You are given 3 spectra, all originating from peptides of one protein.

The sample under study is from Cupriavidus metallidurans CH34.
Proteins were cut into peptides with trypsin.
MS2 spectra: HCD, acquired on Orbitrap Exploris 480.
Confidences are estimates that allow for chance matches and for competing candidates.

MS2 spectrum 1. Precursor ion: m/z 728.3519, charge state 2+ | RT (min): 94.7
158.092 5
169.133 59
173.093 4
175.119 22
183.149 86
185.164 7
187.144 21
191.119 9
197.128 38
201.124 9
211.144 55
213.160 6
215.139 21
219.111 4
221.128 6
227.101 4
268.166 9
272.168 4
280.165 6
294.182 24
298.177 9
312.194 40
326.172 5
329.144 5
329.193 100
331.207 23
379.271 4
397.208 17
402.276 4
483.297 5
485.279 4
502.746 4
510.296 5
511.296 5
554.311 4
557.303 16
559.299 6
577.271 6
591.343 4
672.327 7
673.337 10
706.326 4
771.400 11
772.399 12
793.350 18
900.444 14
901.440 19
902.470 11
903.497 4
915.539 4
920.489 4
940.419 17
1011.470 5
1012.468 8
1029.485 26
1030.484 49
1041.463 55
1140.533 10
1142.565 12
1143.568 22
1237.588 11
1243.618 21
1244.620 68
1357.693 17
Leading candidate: FAPVTFSEMDGVR, probability 0.99
Marked peaks:
158.092 5 y1-NH3
169.133 59 ?
173.093 4 ?
175.119 22 y1
183.149 86 ?
185.164 7 ?
187.144 21 ?
191.119 9 a2
197.128 38 ?
201.124 9 ?
211.144 55 ?
213.160 6 ?
215.139 21 ?
219.111 4 b2
221.128 6 ?
227.101 4 ?
268.166 9 ?
272.168 4 ?
280.165 6 ?
294.182 24 ?
298.177 9 ?
312.194 40 ?
326.172 5 ?
329.144 5 ?
329.193 100 ?
331.207 23 y3
379.271 4 ?
397.208 17 ?
402.276 4 ?
483.297 5 ?
485.279 4 ?
502.746 4 ?
510.296 5 ?
511.296 5 ?
554.311 4 ?
557.303 16 ?
559.299 6 ?
577.271 6 y5
591.343 4 ?
672.327 7 ?
673.337 10 ?
706.326 4 y6
771.400 11 ?
772.399 12 ?
793.350 18 y7
900.444 14 ?
901.440 19 ?
902.470 11 ?
903.497 4 ?
915.539 4 ?
920.489 4 ?
940.419 17 y8
1011.470 5 ?
1012.468 8 ?
1029.485 26 ?
1030.484 49 ?
1041.463 55 y9
1140.533 10 y10
1142.565 12 ?
1143.568 22 ?
1237.588 11 y11
1243.618 21 ?
1244.620 68 ?
1357.693 17 ?

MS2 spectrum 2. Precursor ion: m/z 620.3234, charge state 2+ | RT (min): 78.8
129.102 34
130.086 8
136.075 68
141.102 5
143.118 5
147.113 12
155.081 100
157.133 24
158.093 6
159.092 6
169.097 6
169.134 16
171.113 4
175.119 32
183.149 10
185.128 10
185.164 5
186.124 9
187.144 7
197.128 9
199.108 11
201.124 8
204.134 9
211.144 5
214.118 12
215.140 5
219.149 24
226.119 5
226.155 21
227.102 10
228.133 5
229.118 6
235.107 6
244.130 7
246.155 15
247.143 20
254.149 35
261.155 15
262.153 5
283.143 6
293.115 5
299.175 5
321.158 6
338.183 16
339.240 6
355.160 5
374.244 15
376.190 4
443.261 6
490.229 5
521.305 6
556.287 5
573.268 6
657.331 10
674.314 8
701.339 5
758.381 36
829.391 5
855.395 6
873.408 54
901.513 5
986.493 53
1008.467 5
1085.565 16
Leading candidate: GPVLDTTAFYR, probability 0.99
Marked peaks:
129.102 34 ?
130.086 8 ?
136.075 68 immonium Y
141.102 5 ?
143.118 5 ?
147.113 12 ?
155.081 100 b2
157.133 24 ?
158.093 6 y1-NH3
159.092 6 ?
169.097 6 ?
169.134 16 internal PV-CO
171.113 4 ?
175.119 32 y1
183.149 10 ?
185.128 10 ?
185.164 5 ?
186.124 9 ?
187.144 7 ?
197.128 9 internal PV
199.108 11 ?
201.124 8 internal LD-CO
204.134 9 ?
211.144 5 ?
214.118 12 ?
215.140 5 ?
219.149 24 ?
226.119 5 ?
226.155 21 a3
227.102 10 ?
228.133 5 ?
229.118 6 internal LD
235.107 6 ?
244.130 7 ?
246.155 15 ?
247.143 20 ?
254.149 35 b3
261.155 15 ?
262.153 5 ?
283.143 6 ?
293.115 5 ?
299.175 5 ?
321.158 6 y2-NH3
338.183 16 y2
339.240 6 ?
355.160 5 ?
374.244 15 ?
376.190 4 ?
443.261 6 ?
490.229 5 ?
521.305 6 ?
556.287 5 y4
573.268 6 ?
657.331 10 y5
674.314 8 ?
701.339 5 ?
758.381 36 y6
829.391 5 ?
855.395 6 y7-H2O
873.408 54 y7
901.513 5 ?
986.493 53 y8
1008.467 5 ?
1085.565 16 y9

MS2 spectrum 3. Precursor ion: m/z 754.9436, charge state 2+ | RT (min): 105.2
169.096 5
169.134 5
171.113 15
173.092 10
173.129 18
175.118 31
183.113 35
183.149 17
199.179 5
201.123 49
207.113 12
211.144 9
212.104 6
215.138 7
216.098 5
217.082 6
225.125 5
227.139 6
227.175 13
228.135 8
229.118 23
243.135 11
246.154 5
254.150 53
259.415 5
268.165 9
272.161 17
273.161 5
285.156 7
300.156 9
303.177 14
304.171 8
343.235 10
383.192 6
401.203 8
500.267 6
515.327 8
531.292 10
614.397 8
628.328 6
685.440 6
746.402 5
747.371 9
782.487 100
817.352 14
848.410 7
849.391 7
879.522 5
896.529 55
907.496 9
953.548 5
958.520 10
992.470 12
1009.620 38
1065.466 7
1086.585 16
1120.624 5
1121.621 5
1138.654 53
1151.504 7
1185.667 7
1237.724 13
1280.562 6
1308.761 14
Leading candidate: VTAVELNPAVIVAGR, probability 0.99
Marked peaks:
169.096 5 internal PA
169.134 5 ?
171.113 15 internal AV
173.092 10 internal TA
173.129 18 a2
175.118 31 y1
183.113 35 b2-H2O
183.149 17 ?
199.179 5 ?
201.123 49 b2
207.113 12 ?
211.144 9 ?
212.104 6 internal NP
215.138 7 internal EL-CO
216.098 5 ?
217.082 6 ?
225.125 5 internal EL-H2O
227.139 6 ?
227.175 13 ?
228.135 8 internal LN
229.118 23 internal VE
243.135 11 internal EL
246.154 5 ?
254.150 53 b3-H2O
259.415 5 ?
268.165 9 internal PAV
272.161 17 b3
273.161 5 ?
285.156 7 ?
300.156 9 internal AVE
303.177 14 y3
304.171 8 ?
343.235 10 ?
383.192 6 ?
401.203 8 internal TAVE
500.267 6 b5
515.327 8 y5
531.292 10 ?
614.397 8 y6
628.328 6 ?
685.440 6 y7
746.402 5 ?
747.371 9 ?
782.487 100 y8
817.352 14 ?
848.410 7 ?
849.391 7 ?
879.522 5 ?
896.529 55 y9
907.496 9 ?
953.548 5 ?
958.520 10 ?
992.470 12 ?
1009.620 38 y10
1065.466 7 ?
1086.585 16 ?
1120.624 5 ?
1121.621 5 y11-NH3
1138.654 53 y11
1151.504 7 ?
1185.667 7 ?
1237.724 13 y12
1280.562 6 ?
1308.761 14 y13

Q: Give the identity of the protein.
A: Spermidine synthase-like protein (Rmet_2497, Q1LKF2).

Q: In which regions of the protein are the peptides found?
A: FAPVTFSEMDGVR (59-71), VTAVELNPAVIVAGR (139-153), GPVLDTTAFYR (199-209).

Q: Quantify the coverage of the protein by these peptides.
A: 13% coverage, from 39 of 310 residues.